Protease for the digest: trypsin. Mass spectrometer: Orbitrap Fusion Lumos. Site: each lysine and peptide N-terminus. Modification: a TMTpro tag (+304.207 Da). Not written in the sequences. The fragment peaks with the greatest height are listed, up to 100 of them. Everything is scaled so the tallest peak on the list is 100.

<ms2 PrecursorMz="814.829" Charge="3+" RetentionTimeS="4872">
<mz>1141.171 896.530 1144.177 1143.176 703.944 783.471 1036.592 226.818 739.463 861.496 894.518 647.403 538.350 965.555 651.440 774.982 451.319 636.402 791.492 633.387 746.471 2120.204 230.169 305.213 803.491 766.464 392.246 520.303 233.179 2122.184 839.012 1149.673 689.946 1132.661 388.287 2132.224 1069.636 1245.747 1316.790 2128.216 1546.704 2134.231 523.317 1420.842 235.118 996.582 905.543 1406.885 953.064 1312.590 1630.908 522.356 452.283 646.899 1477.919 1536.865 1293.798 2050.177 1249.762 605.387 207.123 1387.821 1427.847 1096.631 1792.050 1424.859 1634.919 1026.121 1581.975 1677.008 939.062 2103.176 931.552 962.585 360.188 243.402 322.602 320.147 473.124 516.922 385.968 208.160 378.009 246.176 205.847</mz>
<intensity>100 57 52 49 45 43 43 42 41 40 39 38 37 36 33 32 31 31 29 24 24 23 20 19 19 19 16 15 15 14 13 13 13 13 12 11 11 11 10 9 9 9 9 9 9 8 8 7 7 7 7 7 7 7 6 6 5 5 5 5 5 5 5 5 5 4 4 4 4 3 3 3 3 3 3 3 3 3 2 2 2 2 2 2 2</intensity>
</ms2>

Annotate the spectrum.
305.213 -> whole tag, 392.246 -> b1, 451.319 -> y1, 520.303 -> b2, 538.350 -> y2, 605.387 -> a3, 633.387 -> b3, 647.403 -> b6^2+, 651.440 -> y3, 703.944 -> b7^2+, 739.463 -> b8^2+, 746.471 -> b4, 766.464 -> y4, 774.982 -> b9^2+, 791.492 -> y10^2+, 803.491 -> b10^2+, 839.012 -> b11^2+, 861.496 -> b5, 894.518 -> y6, 896.530 -> b12^2+, 905.543 -> y12^2+, 953.064 -> b13^2+, 965.555 -> y7, 996.582 -> b14^2+, 1026.121 -> y14^2+, 1036.592 -> y8, 1149.673 -> y9, 1293.798 -> b6, 1406.885 -> b7, 1477.919 -> b8, 1581.975 -> y10, 1677.008 -> b11, 1792.050 -> b12

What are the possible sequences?
SQLIDKIAAGADISK
Confidence: 99%
Close rivals: none

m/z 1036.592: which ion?
Peak at m/z 1036.592, assigned y8: the last 8 residues (AAGADISK), charge 1+.

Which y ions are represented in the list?
y1, y2, y3, y4, y6, y7, y8, y9, y10, y12 and y14.

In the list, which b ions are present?
b1, b2, b3, b4, b5, b6, b7, b8, b9, b10, b11, b12, b13 and b14.

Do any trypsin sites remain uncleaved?
1 (after K6).